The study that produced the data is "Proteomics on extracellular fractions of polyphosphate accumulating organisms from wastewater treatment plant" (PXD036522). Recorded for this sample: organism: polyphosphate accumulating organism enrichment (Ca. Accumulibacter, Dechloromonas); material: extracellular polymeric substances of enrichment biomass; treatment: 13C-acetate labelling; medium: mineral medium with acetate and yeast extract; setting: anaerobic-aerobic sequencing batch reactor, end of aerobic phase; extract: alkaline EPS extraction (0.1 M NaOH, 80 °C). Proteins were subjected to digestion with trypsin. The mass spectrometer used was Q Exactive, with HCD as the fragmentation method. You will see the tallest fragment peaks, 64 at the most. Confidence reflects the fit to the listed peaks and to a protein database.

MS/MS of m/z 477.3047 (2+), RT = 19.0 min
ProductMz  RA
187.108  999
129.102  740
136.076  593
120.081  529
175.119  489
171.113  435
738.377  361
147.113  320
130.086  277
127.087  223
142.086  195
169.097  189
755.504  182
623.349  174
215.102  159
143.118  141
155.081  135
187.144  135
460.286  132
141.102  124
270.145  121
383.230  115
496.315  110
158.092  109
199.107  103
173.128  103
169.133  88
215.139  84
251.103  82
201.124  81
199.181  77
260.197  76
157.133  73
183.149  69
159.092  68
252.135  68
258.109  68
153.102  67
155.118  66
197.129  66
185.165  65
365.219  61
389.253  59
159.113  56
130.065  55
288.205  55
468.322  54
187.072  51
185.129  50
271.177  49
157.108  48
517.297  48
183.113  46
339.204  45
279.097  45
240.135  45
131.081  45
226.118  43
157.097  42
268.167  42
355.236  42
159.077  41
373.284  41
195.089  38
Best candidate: TPPATILIK
Probability: 95%
Mods: none
Mass error: -0.9 ppm
Observed mass: 952.595 Da
Labelled peaks: 129.102 y1-H2O+, 171.113 a2+, 147.113 y1+, 130.086 y1-NH3+, 755.504 y7+, 199.107 b2+, 260.197 y2+, 268.167 a3+, 373.284 y3+